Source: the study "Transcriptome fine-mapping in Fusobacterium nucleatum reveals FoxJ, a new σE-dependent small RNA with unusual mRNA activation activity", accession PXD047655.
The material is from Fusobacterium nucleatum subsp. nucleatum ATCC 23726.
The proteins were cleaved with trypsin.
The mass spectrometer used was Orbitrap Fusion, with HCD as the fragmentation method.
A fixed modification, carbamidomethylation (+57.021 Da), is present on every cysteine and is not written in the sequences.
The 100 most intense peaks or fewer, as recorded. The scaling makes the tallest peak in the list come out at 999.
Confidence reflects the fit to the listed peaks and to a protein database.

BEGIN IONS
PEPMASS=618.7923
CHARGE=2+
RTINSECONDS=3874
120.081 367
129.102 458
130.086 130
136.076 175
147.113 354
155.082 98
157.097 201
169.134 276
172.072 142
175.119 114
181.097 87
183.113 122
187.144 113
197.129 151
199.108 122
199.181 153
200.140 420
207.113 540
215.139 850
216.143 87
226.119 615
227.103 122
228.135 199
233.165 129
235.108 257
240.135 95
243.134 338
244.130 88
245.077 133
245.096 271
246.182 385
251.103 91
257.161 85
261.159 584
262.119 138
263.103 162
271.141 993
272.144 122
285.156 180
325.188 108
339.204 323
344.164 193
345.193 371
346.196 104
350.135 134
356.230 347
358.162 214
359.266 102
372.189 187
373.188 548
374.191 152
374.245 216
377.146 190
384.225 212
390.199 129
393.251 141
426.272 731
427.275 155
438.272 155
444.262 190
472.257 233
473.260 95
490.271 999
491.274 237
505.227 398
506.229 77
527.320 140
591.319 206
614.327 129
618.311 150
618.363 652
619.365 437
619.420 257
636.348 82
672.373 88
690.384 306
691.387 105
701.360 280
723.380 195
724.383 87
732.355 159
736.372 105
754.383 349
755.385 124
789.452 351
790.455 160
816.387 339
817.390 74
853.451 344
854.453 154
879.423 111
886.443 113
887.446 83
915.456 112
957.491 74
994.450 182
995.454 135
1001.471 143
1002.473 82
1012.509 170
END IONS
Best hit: LEDFNIDENK
Conf.: 0.99
Other possibilities: none
Modified residues: none; Elemental formula: C53H81N13O21; Calculated monoisotopic mass: 1235.5670 Da; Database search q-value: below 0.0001; From protein: DegT/DnrJ/EryC1/StrS aminotransferase family protein (degT, D5RFH1); Position in protein: 114-123; Protein's organism: Fusobacterium nucleatum; Residues the ladder does not order: L1-E2, N5-I6
Fragment ions: [(120.081, "imm F"), (129.102, "y(1)-18"), (130.086, "y(1)-17"), (147.113, "y(1)"), (215.139, "a(2)"), (216.143, "a(2) iso1"), (243.134, "b(2)"), (244.130, "y(2)-17"), (261.159, "y(2)"), (358.162, "b(3)"), (372.189, "y(3)-18"), (390.199, "y(3)"), (505.227, "b(4)"), (506.229, "b(4) iso1"), (732.355, "b(6)"), (879.423, "y(7)"), (994.450, "y(8)"), (995.454, "y(8) iso1")]
Further peaks fit a co-eluting peptide: VGNIVYTPM(+15.99)VK [z=2] - b(2) 157.097, y(2) 246.182, b(3) 271.141, b(4) 384.225, y(4) 490.271, y(5) 591.319, y(6) 754.383, y(7) 853.451